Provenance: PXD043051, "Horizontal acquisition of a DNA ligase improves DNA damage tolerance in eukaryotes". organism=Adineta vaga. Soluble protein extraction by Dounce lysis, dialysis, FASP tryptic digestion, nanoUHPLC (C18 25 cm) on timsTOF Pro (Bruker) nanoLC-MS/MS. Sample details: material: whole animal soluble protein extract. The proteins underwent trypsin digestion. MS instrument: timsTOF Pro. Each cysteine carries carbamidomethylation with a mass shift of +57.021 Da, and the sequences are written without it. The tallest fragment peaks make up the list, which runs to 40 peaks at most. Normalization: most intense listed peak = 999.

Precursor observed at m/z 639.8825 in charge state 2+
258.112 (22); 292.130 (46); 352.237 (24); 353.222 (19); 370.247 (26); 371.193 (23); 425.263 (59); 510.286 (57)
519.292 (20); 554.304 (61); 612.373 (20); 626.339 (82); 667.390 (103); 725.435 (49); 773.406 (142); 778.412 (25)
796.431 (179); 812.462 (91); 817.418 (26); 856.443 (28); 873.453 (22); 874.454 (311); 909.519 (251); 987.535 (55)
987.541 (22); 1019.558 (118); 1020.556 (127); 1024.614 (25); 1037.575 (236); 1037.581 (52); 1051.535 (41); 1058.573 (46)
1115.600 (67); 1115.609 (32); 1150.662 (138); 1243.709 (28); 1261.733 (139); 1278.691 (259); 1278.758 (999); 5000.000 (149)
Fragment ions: y3 +HLR (425.26); y4 +E (554.30); y5 +L (667.39); y6 +E (796.43); y7 +L (909.52); y8 +Q (1037.58); y8(2+) (519.29); y9 +L (1150.66); b3 +KLQ (370.25); b5 +LE (612.37); y8-H2O (1019.56); y8-NH3 (1020.56); y8-H2O(2+) (510.29); b3-H2O (352.24); b3-NH3 (353.22); precursor (1278.76); int QLE (371.19)
Candidate sequences:
  KLQLELEHLR (prob. 0.99)
Modified residues: none; Elemental formula: C57H99N17O16; Monoisotopic mass: 1277.7456 Da; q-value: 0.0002; Precursor neutral mass: 1277.750 Da; Order taken from the database: H8-R10